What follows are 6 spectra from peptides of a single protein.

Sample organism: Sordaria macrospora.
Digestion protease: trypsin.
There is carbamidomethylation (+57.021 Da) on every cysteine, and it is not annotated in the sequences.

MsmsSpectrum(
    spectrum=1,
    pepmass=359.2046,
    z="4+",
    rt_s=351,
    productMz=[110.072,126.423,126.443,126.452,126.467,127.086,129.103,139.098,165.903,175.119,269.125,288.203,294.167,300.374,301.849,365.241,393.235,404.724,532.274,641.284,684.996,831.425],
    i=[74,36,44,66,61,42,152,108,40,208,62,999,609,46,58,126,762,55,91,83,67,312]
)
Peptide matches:
- RHVLPGNKEDIR - near certain, 99%
Peak annotations: 175.119: y_1+ | 288.203: y_2+ | 532.274: y_4+ | 831.425: y_7+ | 294.167: b_2+ | 393.235: b_3+ | 365.241: a_3+ | 269.125: int PGN | 641.284: int PGNKED | 110.072: immonium H

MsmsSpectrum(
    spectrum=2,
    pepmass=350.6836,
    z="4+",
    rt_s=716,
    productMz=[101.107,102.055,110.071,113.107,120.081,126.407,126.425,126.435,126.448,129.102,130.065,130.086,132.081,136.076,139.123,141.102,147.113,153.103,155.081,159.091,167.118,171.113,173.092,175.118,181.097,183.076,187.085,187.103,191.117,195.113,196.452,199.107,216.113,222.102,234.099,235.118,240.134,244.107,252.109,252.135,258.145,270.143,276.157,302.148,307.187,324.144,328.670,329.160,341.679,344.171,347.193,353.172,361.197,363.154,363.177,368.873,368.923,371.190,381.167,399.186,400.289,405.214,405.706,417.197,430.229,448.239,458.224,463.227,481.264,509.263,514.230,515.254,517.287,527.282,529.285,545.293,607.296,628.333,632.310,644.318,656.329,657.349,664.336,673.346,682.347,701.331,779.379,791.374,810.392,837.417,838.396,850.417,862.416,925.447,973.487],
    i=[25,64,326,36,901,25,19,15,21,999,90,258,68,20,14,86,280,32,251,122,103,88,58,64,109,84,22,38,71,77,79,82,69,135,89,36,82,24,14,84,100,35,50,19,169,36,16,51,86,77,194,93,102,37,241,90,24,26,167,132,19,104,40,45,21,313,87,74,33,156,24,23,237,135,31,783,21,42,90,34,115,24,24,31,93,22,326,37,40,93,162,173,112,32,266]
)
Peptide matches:
- QAFKGWHPTAEK - near certain, 99%
Peak annotations: 147.113: y_1+ | 276.157: y_2+ | 347.193: y_3+ | 448.239: y_4+ | 545.293: y_5+ | 682.347: y_6+ | 341.679: y_6++ | 925.447: y_8+ | 463.227: y_8++ | 527.282: y_9++ | 129.102: y_1-H2O+ | 130.086: y_1-NH3+ | 258.145: y_2-H2O+ | 430.229: y_4-H2O+ | 216.113: y_4-NH3++ | 664.336: y_6-H2O+ | 850.417: y_7-H2O+ | 183.076: b_2-NH3+ | 329.160: b_3-H2O+ | 515.254: b_5-NH3+ | 701.331: b_6-NH3+ | 837.417: b_7-H2O+ | 838.396: b_7-NH3+ | 155.081: int TA-H2O | 171.113: int PT-CO | 173.092: int TA | 181.097: int PT-H2O | 199.107: int PT | 235.118: int HP | 244.107: int GW | 252.135: int PTA-H2O | 270.143: int PTA | 324.144: int WH | 381.167: int GWH | 399.186: int PTAE | 509.263: int KGWH | 101.107: immonium K | 102.055: immonium E | 110.071: immonium H | 120.081: immonium F | 159.091: immonium W

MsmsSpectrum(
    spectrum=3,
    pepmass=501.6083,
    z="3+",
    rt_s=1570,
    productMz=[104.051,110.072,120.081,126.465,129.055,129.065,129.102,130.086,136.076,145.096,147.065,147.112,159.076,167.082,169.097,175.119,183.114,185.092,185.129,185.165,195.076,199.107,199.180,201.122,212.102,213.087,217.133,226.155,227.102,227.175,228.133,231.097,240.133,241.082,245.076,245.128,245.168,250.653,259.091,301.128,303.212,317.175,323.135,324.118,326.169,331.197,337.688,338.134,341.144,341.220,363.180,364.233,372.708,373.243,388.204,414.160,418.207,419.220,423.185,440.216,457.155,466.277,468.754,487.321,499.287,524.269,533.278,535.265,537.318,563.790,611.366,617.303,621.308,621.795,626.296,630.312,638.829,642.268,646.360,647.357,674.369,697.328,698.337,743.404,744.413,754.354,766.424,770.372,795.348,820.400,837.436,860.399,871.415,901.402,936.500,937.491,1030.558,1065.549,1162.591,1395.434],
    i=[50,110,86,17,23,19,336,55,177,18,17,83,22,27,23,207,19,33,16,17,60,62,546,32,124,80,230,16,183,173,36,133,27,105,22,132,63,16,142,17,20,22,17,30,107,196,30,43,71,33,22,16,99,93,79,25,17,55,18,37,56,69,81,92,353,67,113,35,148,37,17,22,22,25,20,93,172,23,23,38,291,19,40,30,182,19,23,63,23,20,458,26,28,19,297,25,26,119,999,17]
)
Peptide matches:
- LLNPEVYHAYKR - near certain, 99%
Peak annotations: 175.119: y_1+ | 303.212: y_2+ | 466.277: y_3+ | 537.318: y_4+ | 674.369: y_5+ | 337.688: y_5++ | 837.436: y_6+ | 419.220: y_6++ | 936.500: y_7+ | 468.754: y_7++ | 1065.549: y_8+ | 533.278: y_8++ | 1162.591: y_9+ | 388.204: y_9+++ | 638.829: y_10++ | 227.175: b_2+ | 341.220: b_3+ | 820.400: y_6-NH3+ | 524.269: y_8-H2O++ | 630.312: y_10-NH3++ | 199.180: a_2+ | 199.107: int PE-CO | 212.102: int NP | 227.102: int PE | 228.133: int LN | 301.128: int YH | 323.135: int NPE-H2O | 326.169: int PEV | 341.144: int NPE | 440.216: int NPEV | 626.296: int PEVYH | 697.328: int PEVYHA | 110.072: immonium H | 136.076: immonium Y

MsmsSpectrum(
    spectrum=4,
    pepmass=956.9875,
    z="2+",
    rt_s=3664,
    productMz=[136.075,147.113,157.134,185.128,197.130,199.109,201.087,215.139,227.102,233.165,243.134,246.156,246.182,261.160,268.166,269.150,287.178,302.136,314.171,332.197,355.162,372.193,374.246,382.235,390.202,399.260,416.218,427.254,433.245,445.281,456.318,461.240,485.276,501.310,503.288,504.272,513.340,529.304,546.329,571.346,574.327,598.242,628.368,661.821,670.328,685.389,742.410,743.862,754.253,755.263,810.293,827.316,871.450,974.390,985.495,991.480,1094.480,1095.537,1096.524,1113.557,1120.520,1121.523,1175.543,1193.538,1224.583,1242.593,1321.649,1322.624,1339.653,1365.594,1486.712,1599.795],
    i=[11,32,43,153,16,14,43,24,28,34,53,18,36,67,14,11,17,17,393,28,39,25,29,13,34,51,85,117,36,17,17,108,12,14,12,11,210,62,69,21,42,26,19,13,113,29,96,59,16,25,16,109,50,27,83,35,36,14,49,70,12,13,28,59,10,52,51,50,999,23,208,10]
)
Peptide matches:
- LAELFPEQNEGGDGPIVK - near certain, 99%
Peak annotations: 147.113: y_1+ | 246.182: y_2+ | 456.318: y_4+ | 513.340: y_5+ | 628.368: y_6+ | 685.389: y_7+ | 742.410: y_8+ | 871.450: y_9+ | 985.495: y_10+ | 1113.557: y_11+ | 1242.593: y_12+ | 1339.653: y_13+ | 670.328: y_13++ | 1486.712: y_14+ | 743.862: y_14++ | 1599.795: y_15+ | 185.128: b_2+ | 314.171: b_3+ | 427.254: b_4+ | 574.327: b_5+ | 1095.537: y_11-H2O+ | 1096.524: y_11-NH3+ | 1224.583: y_12-H2O+ | 1321.649: y_13-H2O+ | 1322.624: y_13-NH3+ | 661.821: y_13-NH3++ | 157.134: a_2+ | 399.260: a_4+ | 546.329: a_5+ | 199.109: int PE-CO | 201.087: int AE | 215.139: int EL-CO | 227.102: int PE | 233.165: int LF-CO | 243.134: int EL | 261.160: int LF | 268.166: int GPI | 355.162: int PEQ | 372.193: int ELF-H2O | 390.202: int ELF | 461.240: int AELF

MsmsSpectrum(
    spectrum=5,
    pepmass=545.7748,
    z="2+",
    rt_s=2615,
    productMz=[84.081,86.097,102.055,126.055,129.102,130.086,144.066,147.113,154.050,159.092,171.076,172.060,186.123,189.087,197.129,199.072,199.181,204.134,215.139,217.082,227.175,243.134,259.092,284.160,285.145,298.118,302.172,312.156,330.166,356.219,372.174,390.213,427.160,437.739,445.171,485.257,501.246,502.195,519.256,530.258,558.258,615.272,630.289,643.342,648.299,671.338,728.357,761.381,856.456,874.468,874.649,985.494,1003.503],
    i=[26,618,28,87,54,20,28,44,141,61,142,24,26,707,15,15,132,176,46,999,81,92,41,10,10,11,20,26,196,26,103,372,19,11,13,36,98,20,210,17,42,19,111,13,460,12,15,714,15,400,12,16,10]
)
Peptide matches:
- SEILEEWGK - near certain, 99%
Peak annotations: 147.113: y_1+ | 204.134: y_2+ | 390.213: y_3+ | 519.256: y_4+ | 648.299: y_5+ | 761.381: y_6+ | 874.468: y_7+ | 437.739: y_7++ | 1003.503: y_8+ | 217.082: b_2+ | 330.166: b_3+ | 129.102: y_1-H2O+ | 130.086: y_1-NH3+ | 186.123: y_2-H2O+ | 501.246: y_4-H2O+ | 630.289: y_5-H2O+ | 856.456: y_7-H2O+ | 985.494: y_8-H2O+ | 199.072: b_2-H2O+ | 312.156: b_3-H2O+ | 189.087: a_2+ | 302.172: a_3+ | 199.181: int IL-CO | 215.139: int EI-CO | 227.175: int IL | 243.134: int EI | 259.092: int EE | 356.219: int EIL | 372.174: int LEE | 427.160: int EEW-H2O | 445.171: int EEW | 485.257: int EILE | 502.195: int EEWG | 558.258: int LEEW | 84.081: immonium K-NH3 | 86.097: immonium L/I | 102.055: immonium E | 159.092: immonium W

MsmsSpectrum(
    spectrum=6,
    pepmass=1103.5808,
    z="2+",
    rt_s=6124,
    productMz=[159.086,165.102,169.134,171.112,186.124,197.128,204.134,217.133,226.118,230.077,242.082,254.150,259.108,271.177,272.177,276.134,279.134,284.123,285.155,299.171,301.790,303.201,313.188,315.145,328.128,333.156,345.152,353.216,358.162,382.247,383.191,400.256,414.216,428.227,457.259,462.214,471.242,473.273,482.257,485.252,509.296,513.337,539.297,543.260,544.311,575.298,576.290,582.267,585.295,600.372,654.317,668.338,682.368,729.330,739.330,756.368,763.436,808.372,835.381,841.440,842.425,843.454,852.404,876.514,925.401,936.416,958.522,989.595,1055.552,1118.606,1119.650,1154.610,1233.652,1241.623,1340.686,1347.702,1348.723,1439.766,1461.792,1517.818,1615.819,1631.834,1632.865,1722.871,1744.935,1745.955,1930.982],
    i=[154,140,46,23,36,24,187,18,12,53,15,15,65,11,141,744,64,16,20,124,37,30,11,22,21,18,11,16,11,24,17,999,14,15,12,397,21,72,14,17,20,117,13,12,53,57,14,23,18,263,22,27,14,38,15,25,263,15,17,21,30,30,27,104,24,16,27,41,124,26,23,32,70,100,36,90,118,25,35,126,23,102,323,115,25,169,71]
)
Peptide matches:
- FQWINGLNDELLYSLPVGK - near certain, 99%
Peak annotations: 204.134: y_2+ | 303.201: y_3+ | 400.256: y_4+ | 513.337: y_5+ | 600.372: y_6+ | 763.436: y_7+ | 876.514: y_8+ | 989.595: y_9+ | 1233.652: y_11+ | 1347.702: y_12+ | 1517.818: y_14+ | 1631.834: y_15+ | 1744.935: y_16+ | 276.134: b_2+ | 462.214: b_3+ | 575.298: b_4+ | 186.124: y_2-H2O+ | 259.108: b_2-NH3+ | 729.330: b_6-NH3+ | 841.440: b_7-H2O+ | 842.425: b_7-NH3+ | 169.134: int PV-CO | 197.128: int PV | 230.077: int ND | 254.150: int PVG | 285.155: int ING | 315.145: int QW | 358.162: int DEL | 428.227: int QWI | 471.242: int DELL
Apparently also in the isolation window: GLQWPGEVVWPDWIAPQTK (2+), giving 171.112: b_2+ | 299.171: b_3+ | 473.273: y_4+ | 485.252: b_4+ | 544.311: y_5+ | 1055.552: y_9+ | 1241.623: y_10+ | 1340.686: y_11+ | 1439.766: y_12+ | 1722.871: y_15+

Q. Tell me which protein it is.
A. FAD-binding domain-containing protein (SMACR_07304, A0A8S8ZJW4).

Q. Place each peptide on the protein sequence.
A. LLNPEVYHAYKR (85-96), FQWINGLNDELLYSLPVGK (106-124), SEILEEWGK (133-141), RHVLPGNKEDIR (290-301), QAFKGWHPTAEK (302-313), LAELFPEQNEGGDGPIVK (314-331).

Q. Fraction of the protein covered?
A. They cover 82 of 512 residues (16%).